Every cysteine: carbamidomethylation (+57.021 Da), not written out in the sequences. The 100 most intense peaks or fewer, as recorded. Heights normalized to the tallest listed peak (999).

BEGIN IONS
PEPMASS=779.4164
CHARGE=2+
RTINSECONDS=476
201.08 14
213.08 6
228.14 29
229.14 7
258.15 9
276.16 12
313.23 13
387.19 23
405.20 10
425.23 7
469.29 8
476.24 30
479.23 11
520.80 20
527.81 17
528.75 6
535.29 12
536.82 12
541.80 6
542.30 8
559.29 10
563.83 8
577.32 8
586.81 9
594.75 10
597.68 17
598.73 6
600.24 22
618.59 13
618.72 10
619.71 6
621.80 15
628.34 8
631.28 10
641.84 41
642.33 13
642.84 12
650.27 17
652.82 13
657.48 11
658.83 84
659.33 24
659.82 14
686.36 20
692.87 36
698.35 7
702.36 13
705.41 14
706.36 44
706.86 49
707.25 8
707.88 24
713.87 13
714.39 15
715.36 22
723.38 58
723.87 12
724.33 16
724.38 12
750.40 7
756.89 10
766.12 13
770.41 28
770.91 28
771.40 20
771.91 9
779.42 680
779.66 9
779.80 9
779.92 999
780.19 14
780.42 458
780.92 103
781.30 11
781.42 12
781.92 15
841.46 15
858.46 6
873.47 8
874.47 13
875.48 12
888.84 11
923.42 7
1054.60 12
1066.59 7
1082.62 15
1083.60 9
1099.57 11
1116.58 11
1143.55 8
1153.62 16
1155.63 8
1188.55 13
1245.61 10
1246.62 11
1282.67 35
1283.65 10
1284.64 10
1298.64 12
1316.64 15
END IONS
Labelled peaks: 276.16 = y2+ +EK, 405.20 = y3+ +E, 476.24 = y4+ +A, 873.47 = y7+ +RQI, 1116.58 = y9+ +QD, 1245.61 = y10+ +E, 1316.64 = y11+ +A, 658.83 = y11++, 313.23 = b3+ +IKA, 841.46 = b7+, 1082.62 = b9+ +QI, 541.80 = b9++, 1153.62 = b10+ +A, 577.32 = b10++, 1282.67 = b11+ +E, 641.84 = b11++, 706.36 = b12++ +E, 258.15 = y2-H2O+, 387.19 = y3-H2O+, 1298.64 = y11-H2O+, 713.87 = y12-H2O++, 1054.60 = a9+, 770.41 = precursor-H2O++, 779.42 = precursor++, 469.29 = int RQIA, 542.30 = b9++ iso1, 642.33 = b11++ iso1, 659.33 = y11++ iso1, 706.86 = b12++ iso1, 770.91 = precursor-H2O++ iso1, 779.92 = precursor++ iso1, 780.42 = precursor++ iso2, 780.92 = precursor++ iso3, 1246.62 = y10+ iso1
Suggested sequence: IKAEQDRQIAEEK
Certainty: 99%
Calculated mass: 1556.8158 Da; Precursor mass error: +1.5 ppm; Share of listed intensity explained: 77%; Bonds covered: 9 of 12; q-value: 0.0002; From protein: Caldesmon 1 (CALD1, A0AC11AMB6); Protein positions: 273-285; Protein's organism: Ovis aries; Observed mass: 1556.818 Da

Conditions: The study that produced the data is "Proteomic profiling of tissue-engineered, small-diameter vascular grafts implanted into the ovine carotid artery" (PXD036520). Origin (species): Ovis aries. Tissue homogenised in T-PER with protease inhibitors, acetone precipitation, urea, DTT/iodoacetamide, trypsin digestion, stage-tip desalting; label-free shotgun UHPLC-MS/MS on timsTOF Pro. For digestion, trypsin was used. The mass spectrometer used for acquisition was timsTOF Pro.